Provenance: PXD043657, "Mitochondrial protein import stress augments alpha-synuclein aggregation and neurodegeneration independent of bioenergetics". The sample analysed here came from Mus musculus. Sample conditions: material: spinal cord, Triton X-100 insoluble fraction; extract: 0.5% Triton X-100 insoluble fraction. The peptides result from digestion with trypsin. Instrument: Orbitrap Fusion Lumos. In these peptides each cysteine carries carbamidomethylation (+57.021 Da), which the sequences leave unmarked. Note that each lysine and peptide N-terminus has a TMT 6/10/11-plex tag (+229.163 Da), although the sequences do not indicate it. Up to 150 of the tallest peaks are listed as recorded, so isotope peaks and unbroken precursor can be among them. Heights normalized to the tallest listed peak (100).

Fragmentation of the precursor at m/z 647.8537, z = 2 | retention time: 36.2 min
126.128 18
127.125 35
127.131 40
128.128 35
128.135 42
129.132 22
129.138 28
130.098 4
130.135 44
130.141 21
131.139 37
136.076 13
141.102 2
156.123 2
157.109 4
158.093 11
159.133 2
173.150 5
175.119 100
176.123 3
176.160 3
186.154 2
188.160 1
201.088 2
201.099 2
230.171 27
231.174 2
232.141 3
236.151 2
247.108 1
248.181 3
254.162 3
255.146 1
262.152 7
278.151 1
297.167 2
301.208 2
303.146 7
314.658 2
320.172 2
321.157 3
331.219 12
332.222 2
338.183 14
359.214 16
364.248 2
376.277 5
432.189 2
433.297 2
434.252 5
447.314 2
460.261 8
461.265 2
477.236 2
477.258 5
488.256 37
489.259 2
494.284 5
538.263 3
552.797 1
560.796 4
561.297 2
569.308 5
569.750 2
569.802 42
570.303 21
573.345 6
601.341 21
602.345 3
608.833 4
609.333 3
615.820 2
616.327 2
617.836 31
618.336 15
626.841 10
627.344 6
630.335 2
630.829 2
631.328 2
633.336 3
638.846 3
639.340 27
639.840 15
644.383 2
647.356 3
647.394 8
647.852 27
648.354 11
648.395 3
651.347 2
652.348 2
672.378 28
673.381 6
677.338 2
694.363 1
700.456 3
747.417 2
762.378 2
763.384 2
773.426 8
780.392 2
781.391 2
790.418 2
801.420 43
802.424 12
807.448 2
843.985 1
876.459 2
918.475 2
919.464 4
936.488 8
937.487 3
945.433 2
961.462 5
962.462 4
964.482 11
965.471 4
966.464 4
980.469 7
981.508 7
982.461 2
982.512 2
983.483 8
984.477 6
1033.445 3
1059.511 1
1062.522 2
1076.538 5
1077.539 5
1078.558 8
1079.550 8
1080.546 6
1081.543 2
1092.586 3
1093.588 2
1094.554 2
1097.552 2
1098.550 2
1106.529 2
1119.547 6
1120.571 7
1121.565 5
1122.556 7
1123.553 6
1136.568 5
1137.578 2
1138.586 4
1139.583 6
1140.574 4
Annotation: 126.128 = tag reporter | 127.125 = tag reporter | 127.131 = tag reporter | 128.128 = tag reporter | 128.135 = tag reporter | 129.132 = tag reporter | 129.138 = tag reporter | 130.135 = tag reporter | 130.141 = tag reporter | 131.139 = tag reporter | 136.076 = immonium Y | 157.109 = y1-H2O | 158.093 = y1-NH3 | 175.119 = y1 | 176.123 = y1 iso1 | 201.088 = internal-AE | 230.171 = intact tag | 231.174 = intact tag iso1 | 320.172 = internal-YR | 331.219 = y2 | 332.222 = y2 iso1 | 359.214 = b1 | 460.261 = a2 | 461.265 = a2 iso1 | 477.236 = internal-IAEY | 477.258 = y3-NH3 | 488.256 = b2 | 489.259 = b2 iso1 | 494.284 = y3 | 560.796 = b7++ | 561.297 = b7++ iso1 | 573.345 = a3 | 601.341 = b3 | 602.345 = b3 iso1 | 638.846 = precursor-H2O++ | 639.340 = precursor-NH3++ | 639.840 = precursor-NH3++ iso1 | 644.383 = a4 | 647.852 = precursor++ | 648.354 = precursor++ iso1 | 672.378 = b4 | 673.381 = b4 iso1 | 677.338 = y5-NH3 | 694.363 = y5 | 773.426 = a5 | 790.418 = y6-NH3 | 801.420 = b5 | 802.424 = b5 iso1 | 807.448 = y6 | 918.475 = y7-H2O | 919.464 = y7-NH3 | 936.488 = y7 | 937.487 = y7 iso1 | 964.482 = b6
Rank 1: EEIAEYRR (high)
PTMs: only the fixed ones; Elemental formula: C53[13C]4H92N15[15N]O18; Calculated mass: 1293.6880 Da; Precursor mass error: +3.7 ppm; From protein: Neurofilament medium polypeptide (Nefm, P08553); Location: 313-320; Protein's organism: Mus musculus; Residues whose order the peaks leave open: none